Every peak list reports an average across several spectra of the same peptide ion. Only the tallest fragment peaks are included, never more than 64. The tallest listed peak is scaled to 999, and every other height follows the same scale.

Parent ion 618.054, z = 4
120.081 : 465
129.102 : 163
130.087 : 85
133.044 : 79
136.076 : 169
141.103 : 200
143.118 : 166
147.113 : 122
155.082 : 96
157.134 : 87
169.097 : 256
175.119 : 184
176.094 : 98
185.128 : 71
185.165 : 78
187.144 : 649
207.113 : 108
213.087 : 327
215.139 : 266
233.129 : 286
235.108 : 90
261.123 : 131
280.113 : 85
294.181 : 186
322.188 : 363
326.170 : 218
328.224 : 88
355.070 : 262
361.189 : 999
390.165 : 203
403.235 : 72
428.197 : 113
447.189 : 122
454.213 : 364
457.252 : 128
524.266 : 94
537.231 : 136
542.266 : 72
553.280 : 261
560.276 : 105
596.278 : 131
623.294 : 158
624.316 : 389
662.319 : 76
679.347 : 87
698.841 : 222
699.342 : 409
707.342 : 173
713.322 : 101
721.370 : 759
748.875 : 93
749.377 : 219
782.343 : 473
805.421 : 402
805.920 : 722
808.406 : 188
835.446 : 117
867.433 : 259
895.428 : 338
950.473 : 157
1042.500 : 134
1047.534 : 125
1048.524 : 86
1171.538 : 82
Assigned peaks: 147.113: y1 +K, 294.181: y2 +F, 454.213: y3 +C(+57.02), 553.280: y4 +V, 624.316: y5 +A, 721.370: y6 +P, 361.189: y6^2, 560.276: b5, 707.342: b6 +F, 129.102: y1-18, 130.087: y1-17, 542.266: b5-18, 143.118: a2, 679.347: a6, 390.165: PYE internal, 428.197: PAVC(+57.02) internal, 447.189: GPYE internal, 537.231: PYEF internal, 120.081: imm(F), 133.044: imm(C(cam)), 136.076: imm(Y)
Match: LGPYEFICTGRPDEGIPAVC(+57.02)FK - fairly high, 90%
Mods: carbamidomethylation on C20 | Molecular formula: C112H169N27O32S2

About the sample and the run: Sample source (organism): Escherichia coli. Fragmentation: HCD.